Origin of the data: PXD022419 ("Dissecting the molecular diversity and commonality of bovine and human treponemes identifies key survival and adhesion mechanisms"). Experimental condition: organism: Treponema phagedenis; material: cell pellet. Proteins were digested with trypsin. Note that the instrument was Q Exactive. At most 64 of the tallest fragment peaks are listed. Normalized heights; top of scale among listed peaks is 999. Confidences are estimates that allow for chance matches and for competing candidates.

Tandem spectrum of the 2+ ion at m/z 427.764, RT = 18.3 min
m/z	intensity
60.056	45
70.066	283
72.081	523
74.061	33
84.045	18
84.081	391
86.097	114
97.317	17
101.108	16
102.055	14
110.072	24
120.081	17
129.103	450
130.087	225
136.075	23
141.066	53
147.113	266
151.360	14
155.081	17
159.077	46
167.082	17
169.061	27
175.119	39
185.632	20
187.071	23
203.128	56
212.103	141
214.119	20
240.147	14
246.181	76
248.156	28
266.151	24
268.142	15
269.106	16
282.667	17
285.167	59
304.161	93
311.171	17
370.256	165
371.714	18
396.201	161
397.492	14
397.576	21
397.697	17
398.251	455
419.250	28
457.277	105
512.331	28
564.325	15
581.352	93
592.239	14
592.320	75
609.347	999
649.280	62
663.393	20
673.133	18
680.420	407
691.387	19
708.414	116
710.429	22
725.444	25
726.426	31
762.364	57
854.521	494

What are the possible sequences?
RQIPNVK
Est. probability: 0.99

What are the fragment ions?
147.113  y_1
246.181  y_2
457.277  y_4
285.167  b_2
398.251  b_3
248.156  b_4++
609.347  b_5
708.414  b_6
129.103  y_1-H2O
130.087  y_1-NH3
268.142  b_2-NH3
592.320  b_5-NH3
691.387  b_6-NH3
370.256  a_3
581.352  a_5
680.420  a_6
419.250  prec-NH3++
854.521  prec
212.103  int. PN
214.119  int. NV
311.171  int. PNV
70.066  immonium P
72.081  immonium V
84.045  immonium Q-NH3
84.081  immonium K-NH3
86.097  immonium L/I
101.108  immonium K